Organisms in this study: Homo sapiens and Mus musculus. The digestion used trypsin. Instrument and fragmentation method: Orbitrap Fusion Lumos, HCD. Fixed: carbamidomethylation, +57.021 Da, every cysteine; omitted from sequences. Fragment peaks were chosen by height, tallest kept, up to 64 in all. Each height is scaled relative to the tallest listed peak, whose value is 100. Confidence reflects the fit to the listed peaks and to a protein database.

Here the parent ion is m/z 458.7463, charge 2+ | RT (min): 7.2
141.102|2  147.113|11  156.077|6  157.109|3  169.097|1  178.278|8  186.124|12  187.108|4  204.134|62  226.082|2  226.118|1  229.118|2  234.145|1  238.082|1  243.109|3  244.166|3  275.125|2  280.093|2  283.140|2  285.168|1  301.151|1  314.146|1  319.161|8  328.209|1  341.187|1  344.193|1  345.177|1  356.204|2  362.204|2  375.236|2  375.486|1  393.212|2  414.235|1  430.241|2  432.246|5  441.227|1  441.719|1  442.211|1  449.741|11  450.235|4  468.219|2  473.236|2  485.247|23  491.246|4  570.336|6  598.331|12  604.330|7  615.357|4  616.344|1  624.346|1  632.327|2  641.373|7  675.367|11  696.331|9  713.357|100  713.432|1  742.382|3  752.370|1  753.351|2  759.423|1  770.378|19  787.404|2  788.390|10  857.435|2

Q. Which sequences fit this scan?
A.
* RQAELDGK - confident

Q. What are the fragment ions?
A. 147.113 is y1, 204.134 is y2, 319.161 is y3, 432.246 is y4, 632.327 is y6, 285.168 is b2, 356.204 is b3, 485.247 is b4, 598.331 is b5, 713.357 is b6, 770.378 is b7, 186.124 is y2-H2O, 187.108 is y2-NH3, 301.151 is y3-H2O, 414.235 is y4-H2O, 468.219 is b4-NH3, 696.331 is b6-NH3, 752.370 is b7-H2O, 753.351 is b7-NH3, 328.209 is a3, 570.336 is a5, 742.382 is a7, 449.741 is p-H2O(2+), 450.235 is p-NH3(2+), 229.118 is LD internal

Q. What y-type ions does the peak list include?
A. y1, y2, y3, y4 and y6.

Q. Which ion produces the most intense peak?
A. m/z 713.357 is identified as b6, representing the first 6 residues (RQAELD), charge 1+.